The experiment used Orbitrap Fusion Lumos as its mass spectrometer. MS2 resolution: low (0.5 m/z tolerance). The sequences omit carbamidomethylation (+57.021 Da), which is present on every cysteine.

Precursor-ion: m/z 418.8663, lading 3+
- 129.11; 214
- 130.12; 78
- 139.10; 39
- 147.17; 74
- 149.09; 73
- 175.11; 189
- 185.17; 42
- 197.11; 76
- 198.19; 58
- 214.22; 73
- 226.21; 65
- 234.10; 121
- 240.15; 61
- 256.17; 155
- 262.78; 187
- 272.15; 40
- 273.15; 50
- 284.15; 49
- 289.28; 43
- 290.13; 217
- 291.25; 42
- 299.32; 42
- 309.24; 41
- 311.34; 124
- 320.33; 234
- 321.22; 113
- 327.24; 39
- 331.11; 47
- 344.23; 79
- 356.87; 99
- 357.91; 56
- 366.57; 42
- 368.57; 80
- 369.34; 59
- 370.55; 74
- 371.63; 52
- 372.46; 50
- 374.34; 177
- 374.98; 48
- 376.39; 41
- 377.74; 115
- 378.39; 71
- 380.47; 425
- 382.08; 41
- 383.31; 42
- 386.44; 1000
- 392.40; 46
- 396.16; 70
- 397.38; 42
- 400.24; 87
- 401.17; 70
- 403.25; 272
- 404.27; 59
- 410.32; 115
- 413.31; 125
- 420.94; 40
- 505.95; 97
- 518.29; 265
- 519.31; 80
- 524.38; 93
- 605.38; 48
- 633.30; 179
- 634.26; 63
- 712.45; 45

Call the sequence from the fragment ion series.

Converting the precursor at m/z 418.8663 (3+) to neutral mass gives 1253.577 Da.

y ladder as read from the C-terminus, with water plus a proton (19.018) as the base:
y1 175.11: +156.09 = R
y2 290.13: +115.02 = D
y3 403.25: +113.12 = L/I
y4 518.29: +115.04 = D
y5 633.30: +115.01 = D
Intact peptide (MH+) less the final y ion: 621.28 = a gap, left open

Take a proton (1.007) as the start and read the b series from the N-terminus:
b2 214.22: +213.21 = possibly G + R, or N + V (order not shown)
b3 327.24: +113.02 = L/I

From b 327.24, y 633.30 and the neutral mass: 295.05 = a gap, left open

Partial sequence: {213.21}L{295.05}DDLDR. Read L as L or I.

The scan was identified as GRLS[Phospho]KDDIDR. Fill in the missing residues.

213.21 = GR (calculated 213.123)
295.05 = S[Phospho]K (calculated 295.093)
Calculated mass 1253.577 Da; observed 1253.577 Da.

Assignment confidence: firm
What each peak is: 175.11: y1 | 197.11: b2-NH3 | 214.22: b2 | 262.78: b5-H3PO4²⁺ | 272.15: y2-H2O | 273.15: y2-NH3 | 290.13: y2 | 299.32: a3 | 309.24: b3-H2O | 320.33: b6-H3PO4²⁺ | 327.24: b3 | 377.74: b7-H3PO4²⁺ | 386.44: p-H3PO4³⁺ | 396.16: b4-H3PO4 | 400.24: y9³⁺ | 403.25: y3 | 404.27: y3 13C | 518.29: y4 | 519.31: y4 13C | 524.38: b5-H3PO4 | 633.30: y5 | 634.26: y5 13C